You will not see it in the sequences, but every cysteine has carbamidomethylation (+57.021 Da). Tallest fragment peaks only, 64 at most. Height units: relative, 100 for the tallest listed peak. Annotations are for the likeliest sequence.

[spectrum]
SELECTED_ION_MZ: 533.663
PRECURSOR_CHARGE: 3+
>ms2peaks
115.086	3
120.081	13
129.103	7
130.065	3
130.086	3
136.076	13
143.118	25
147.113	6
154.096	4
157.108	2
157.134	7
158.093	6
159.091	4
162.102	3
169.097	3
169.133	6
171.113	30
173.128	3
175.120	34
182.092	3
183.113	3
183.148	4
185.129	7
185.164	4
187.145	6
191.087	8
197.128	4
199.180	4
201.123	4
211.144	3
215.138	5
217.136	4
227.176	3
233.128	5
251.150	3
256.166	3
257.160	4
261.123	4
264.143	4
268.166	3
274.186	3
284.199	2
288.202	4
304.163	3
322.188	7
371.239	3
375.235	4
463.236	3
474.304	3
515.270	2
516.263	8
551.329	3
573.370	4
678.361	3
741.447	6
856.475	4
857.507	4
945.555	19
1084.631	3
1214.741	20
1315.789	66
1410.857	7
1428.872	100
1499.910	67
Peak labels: 175.120 (y1+ +R); 274.186 (y2+ +V); 375.235 (y3+ +T); 474.304 (y4+ +V); 573.370 (y5+ +V); 945.555 (y8+ +PFQ); 551.329 (y9++ +R); 1214.741 (y10+ +L); 1315.789 (y11+ +T); 1428.872 (y12+ +L); 1499.910 (y13+ +A); 171.113 (b2+ +VA); 284.199 (b3+ +L); 157.108 (y1-H2O+); 158.093 (y1-NH3+); 257.160 (y2-NH3+); 1084.631 (y9-NH3+); 1410.857 (y12-H2O+); 741.447 (y13-H2O++); 143.118 (a2+); 157.134 (internal AL-CO); 173.128 (internal VT-CO); 183.113 (internal VT-H2O); 185.129 (internal AL); 187.145 (internal LT-CO); 197.128 (internal LT-H2O); 201.123 (internal VT); 215.138 (internal LT); 371.239 (internal TLR); 120.081 (imm. F)
Peptide: VALTLRPFQVVTVR, 99%
Modified residues: none; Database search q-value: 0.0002; From protein: Mannosylglycerate hydrolase (mngB, A0ABY3Z5J5); Position in protein: 1001-1014; Measured neutral mass: 1597.967 Da; Order not fixed by the main ion series: P7-Q9

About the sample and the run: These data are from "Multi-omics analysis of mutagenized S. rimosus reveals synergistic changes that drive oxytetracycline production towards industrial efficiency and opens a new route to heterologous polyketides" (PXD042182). Taxon: Streptomyces rimosus subsp. rimosus. Multi-omics comparison of wild-type Streptomyces rimosus with a classical-mutagenesis oxytetracycline hyperproducer, and a derivative in which the oxytetracycline cluster was deleted, grown in mannitol minimal medium. Label-free proteomes were taken during the oxytetracycline production phase (24 h) in biological triplicates. The runs here are MaxQuant peak-list partitions that each contain spectra from all samples. Sample conditions: material: cells. Protein cleavage by trypsin. Instrument for these spectra: Q Exactive HF. Peaks come from MaxQuant's processed lists, in which most multiply charged fragments are given as 1+.